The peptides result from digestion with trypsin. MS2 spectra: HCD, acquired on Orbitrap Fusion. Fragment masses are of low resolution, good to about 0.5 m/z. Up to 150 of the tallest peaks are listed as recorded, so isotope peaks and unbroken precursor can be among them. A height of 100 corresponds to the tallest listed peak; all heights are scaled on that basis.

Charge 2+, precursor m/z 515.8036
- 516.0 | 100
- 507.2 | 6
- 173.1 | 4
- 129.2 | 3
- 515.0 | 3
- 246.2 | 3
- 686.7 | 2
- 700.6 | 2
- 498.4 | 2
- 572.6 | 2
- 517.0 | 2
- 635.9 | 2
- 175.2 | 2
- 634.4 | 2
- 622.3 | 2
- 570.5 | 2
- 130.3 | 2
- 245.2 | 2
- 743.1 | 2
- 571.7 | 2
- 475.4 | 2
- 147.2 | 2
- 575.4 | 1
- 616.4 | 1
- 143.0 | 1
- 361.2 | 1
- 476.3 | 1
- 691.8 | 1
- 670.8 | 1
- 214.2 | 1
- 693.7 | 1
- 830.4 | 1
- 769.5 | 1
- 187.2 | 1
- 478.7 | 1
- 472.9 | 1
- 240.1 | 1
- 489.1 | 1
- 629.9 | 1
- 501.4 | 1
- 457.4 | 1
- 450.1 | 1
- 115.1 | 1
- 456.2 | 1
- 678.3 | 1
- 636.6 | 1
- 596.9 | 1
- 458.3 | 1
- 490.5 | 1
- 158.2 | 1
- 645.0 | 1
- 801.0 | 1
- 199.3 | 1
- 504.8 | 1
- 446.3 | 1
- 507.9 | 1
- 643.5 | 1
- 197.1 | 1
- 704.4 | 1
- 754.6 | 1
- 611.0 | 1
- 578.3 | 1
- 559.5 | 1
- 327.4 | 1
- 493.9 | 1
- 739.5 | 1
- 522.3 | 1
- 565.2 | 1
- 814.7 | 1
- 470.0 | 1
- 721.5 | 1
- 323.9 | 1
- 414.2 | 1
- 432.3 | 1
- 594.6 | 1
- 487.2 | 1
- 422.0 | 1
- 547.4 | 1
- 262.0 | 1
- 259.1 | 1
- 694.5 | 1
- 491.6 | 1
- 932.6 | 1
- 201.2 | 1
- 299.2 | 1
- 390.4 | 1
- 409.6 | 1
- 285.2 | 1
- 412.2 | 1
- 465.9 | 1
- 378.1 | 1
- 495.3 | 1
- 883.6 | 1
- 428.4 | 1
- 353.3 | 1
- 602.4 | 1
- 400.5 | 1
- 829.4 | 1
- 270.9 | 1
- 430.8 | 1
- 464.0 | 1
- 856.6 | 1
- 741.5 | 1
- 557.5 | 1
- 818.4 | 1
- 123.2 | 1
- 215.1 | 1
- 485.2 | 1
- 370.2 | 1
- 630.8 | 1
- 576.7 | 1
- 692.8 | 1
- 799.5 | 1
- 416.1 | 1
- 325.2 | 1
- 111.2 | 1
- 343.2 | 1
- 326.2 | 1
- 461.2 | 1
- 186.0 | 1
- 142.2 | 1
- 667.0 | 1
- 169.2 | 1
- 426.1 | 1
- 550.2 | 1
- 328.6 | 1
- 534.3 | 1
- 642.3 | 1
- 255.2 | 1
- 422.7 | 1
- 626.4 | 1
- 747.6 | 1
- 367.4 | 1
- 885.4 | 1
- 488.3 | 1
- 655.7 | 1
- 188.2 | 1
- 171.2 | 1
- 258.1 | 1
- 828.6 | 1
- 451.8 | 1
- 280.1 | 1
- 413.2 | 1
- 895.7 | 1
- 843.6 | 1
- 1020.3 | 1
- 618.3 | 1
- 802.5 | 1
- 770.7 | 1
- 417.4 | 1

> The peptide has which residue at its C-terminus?
That is arginine (R).

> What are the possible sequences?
{"GLRETIVSR": 0.98}

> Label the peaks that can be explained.
b2+ 171.2, y1+ 175.2, y2+ 262.0, a3+ 299.2, y3+ 361.2, b4+ 456.2, precursor-H2O++ 507.2, y5+ 575.4, y6+ 704.4, b7+ 769.5, a8+ 828.6, y7-NH3+ 843.6

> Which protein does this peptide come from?
Oxidoreductase (BK022_00745, A0A1S1P982), residues 63 to 71 (not unique: other genes encoding it, 2).

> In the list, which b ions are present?
b2, b4 and b7.

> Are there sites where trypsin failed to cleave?
1, on the C-terminal side of R3.